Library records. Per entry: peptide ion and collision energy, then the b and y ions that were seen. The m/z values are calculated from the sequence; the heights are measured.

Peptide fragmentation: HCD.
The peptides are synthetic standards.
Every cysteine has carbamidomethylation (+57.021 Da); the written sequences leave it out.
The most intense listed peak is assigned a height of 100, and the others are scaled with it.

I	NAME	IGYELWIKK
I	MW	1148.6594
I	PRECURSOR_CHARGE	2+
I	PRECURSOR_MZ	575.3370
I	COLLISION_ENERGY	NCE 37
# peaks
[147.113, 100] = y1
[171.113, 10] = b2
[275.208, 41] = y2
[388.292, 18] = y3
[463.219, 24] = b4
[490.284, 12] = y7 2+
[574.371, 17] = y4
[687.455, 18] = y5
[762.382, 13] = b6
[816.498, 20] = y6
[979.561, 16] = y7
[1036.583, 37] = y8
$$$$

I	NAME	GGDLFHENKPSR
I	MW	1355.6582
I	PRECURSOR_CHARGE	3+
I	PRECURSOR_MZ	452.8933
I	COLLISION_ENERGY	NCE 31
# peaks
[115.050, 22] = b2
[175.119, 8] = y1
[180.106, 9] = y3 2+
[230.077, 29] = b3
[244.153, 2] = y4 2+
[262.151, 4] = y2
[301.174, 9] = y5 2+
[343.161, 4] = b4
[359.204, 70] = y3
[365.696, 3] = y6 2+
[434.225, 100] = y7 2+
[487.299, 6] = y4
[490.230, 6] = b5
[499.738, 5] = b9 2+
[507.759, 86] = y8 2+
[548.265, 1] = b10 2+
[564.301, 37] = y9 2+
[601.342, 13] = y5
[621.815, 45] = y10 2+
[627.289, 3] = b6
[650.326, 6] = y11 2+
[730.384, 22] = y6
[756.331, 5] = b7
[867.443, 7] = y7
[870.374, 2] = b8
[1014.512, 1] = y8
$$$$

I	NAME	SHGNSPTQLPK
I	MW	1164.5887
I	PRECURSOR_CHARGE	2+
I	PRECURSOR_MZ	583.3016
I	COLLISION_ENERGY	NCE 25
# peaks
[147.113, 4] = y1
[225.098, 92] = b2
[244.166, 56] = y2
[282.120, 12] = b3
[341.151, 1] = b7 2+
[357.250, 8] = y3
[396.163, 10] = b4
[405.180, 2] = b8 2+
[461.723, 2] = b9 2+
[483.195, 10] = b5
[485.308, 2] = y4
[510.249, 2] = b10 2+
[539.786, 28] = y10 2+
[586.356, 1] = y5
[683.409, 17] = y6
[770.441, 11] = y7
[809.354, 11] = b8
[884.484, 14] = y8
[922.438, 46] = b9
[941.505, 100] = y9
[1019.490, 2] = b10
$$$$